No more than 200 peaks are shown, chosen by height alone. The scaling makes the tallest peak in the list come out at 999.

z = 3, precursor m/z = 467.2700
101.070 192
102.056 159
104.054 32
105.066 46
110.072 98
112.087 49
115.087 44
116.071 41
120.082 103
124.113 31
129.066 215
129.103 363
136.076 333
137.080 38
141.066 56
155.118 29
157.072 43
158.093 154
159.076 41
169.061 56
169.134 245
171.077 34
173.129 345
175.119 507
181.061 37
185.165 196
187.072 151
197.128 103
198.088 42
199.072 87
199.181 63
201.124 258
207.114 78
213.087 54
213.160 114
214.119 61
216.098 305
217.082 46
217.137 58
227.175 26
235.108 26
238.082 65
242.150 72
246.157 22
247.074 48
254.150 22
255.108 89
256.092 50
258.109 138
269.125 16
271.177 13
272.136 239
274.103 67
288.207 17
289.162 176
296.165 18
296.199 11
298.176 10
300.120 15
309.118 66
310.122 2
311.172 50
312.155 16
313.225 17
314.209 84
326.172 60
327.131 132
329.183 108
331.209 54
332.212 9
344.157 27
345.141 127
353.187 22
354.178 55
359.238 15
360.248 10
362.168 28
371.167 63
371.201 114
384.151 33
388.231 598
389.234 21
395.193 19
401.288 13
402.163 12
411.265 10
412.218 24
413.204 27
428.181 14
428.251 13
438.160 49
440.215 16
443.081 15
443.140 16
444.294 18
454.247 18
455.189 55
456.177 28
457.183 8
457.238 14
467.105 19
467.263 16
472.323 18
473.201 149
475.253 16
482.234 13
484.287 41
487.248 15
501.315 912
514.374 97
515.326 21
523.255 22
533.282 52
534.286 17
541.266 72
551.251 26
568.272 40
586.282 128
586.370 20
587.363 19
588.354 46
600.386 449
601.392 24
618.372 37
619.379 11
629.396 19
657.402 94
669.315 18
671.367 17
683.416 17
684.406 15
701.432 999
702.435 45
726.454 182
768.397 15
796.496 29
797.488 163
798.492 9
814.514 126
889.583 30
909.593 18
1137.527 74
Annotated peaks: a2 (101.070), imm(E) (102.056), imm(R-NH3) (112.087), b2 (129.066), y1-NH3 (158.093), int. GE-CO (159.076), int. GE-H2O (169.061), int. TV-CO (173.129), y1 (175.119), int. VI-CO (185.165), int. GE (187.072), int. SQ-H2O (198.088), int. ES-H2O (199.072), int. LI-CO (199.181), int. TV (201.124), int. VI (213.160), int. VN (214.119), int. SQ (216.098), int. ES (217.082), int. LI (227.175), int. QL (242.150), int. GES-H2O (256.092), b3 (258.109), y2-NH3 (272.136), int. GES (274.103), y2 (289.162), int. ITV-H2O (296.199), int. SQL-H2O (311.172), int. ITV (314.209), b4-H2O (327.131), int. SQL (329.183), b4 (345.141), y3-NH3 (371.201), y3 (388.231), y3 13C (389.234), int. GESQ (402.163), b5-H2O (455.189), b5-NH3 (456.177), b5-NH3 13C (457.183), b5 (473.201), y4-NH3 (484.287), y4 (501.315), b6-H2O (568.272), b6 (586.282), y5 (600.386), y5 13C (601.392), y6-H2O (683.416), y6-NH3 (684.406), y6 (701.432), y6 13C (702.435), y7-NH3 (797.488), y7-NH3 13C (798.492), y7 (814.514), y8-H2O (909.593)
ID: AGESQLITVIVNR
Chance of being right: 99%
Modifications: none
Elemental formula: C60H106N18O20
Intensity explained: 68%
Measured neutral mass: 1398.788 Da
Apparently also in the isolation window: LMDLKAPDIIIR, charge 3, m/z 466.61; its peaks: y3 (401.288), y4 (514.374), y5 (629.396), y6 (726.454)

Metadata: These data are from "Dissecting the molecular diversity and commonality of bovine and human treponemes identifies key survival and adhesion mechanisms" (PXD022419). Conditions of this sample: material: cell pellet. Digest: trypsin. Measured on Q Exactive.